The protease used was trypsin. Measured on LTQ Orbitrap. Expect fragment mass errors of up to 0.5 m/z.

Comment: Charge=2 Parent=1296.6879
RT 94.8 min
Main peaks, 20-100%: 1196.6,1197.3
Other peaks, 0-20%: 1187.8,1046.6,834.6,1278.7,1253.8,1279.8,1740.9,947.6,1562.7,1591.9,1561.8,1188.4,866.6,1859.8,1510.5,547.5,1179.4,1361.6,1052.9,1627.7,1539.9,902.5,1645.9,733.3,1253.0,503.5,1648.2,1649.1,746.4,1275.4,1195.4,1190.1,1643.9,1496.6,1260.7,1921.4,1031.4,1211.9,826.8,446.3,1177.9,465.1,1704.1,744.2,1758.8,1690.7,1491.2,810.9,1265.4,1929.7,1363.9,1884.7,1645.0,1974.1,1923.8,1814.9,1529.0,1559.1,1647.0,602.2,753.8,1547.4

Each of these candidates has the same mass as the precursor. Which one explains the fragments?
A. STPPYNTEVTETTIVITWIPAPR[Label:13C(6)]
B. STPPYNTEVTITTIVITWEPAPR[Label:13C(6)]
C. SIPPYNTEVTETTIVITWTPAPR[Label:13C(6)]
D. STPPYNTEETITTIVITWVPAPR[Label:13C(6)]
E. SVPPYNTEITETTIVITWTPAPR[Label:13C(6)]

Candidate C, SIPPYNTEVTETTIVITWTPAPR[Label:13C(6)].

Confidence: almost certain
Marked peaks:
446.3: y4
547.5: y5
733.3: y6
834.6: y7
947.6: y8
1046.6: y9
1591.9: y14
1196.6: y21^2
902.5: b8
1645.9: b15
1187.8: y21-H2O^2
1740.9: b16-H2O
1647.0: b15 isotope